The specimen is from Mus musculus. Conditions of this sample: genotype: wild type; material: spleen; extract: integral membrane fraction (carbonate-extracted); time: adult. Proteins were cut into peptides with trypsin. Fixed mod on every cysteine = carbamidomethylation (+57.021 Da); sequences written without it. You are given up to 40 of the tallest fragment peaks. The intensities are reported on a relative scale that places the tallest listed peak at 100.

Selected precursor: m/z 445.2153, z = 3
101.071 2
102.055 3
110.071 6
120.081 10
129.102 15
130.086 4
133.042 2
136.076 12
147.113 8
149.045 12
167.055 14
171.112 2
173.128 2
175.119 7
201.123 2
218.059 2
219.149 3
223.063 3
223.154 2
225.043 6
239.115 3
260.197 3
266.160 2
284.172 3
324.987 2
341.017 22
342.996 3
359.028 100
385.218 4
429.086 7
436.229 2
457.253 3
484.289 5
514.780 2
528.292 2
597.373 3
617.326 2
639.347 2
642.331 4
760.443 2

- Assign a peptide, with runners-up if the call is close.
  GCNNQYLVTHK - 99%

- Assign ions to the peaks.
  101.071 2 imm. Q
102.055 3 unassigned
110.071 6 imm. H
120.081 10 unassigned
129.102 15 y1-H2O
130.086 4 y1-NH3
133.042 2 imm. C(cam)
136.076 12 imm. Y
147.113 8 y1
149.045 12 unassigned
167.055 14 unassigned
171.112 2 unassigned
173.128 2 unassigned
175.119 7 unassigned
201.123 2 unassigned
218.059 2 b2
219.149 3 unassigned
223.063 3 unassigned
223.154 2 unassigned
225.043 6 unassigned
239.115 3 unassigned
260.197 3 unassigned
266.160 2 y2-H2O
284.172 3 y2
324.987 2 unassigned
341.017 22 unassigned
342.996 3 unassigned
359.028 100 unassigned
385.218 4 y3
429.086 7 unassigned
436.229 2 unassigned
457.253 3 unassigned
484.289 5 y4
514.780 2 unassigned
528.292 2 unassigned
597.373 3 y5
617.326 2 unassigned
639.347 2 unassigned
642.331 4 unassigned
760.443 2 y6

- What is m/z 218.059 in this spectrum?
  m/z 218.059 is labelled b2, which refers to the first 2 residues (GC), charge 1+.

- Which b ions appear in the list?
  b2.

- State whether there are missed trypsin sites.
  None present.

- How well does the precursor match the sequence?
  The calculated m/z comes out at 445.2154, for an error of -0.3 ppm.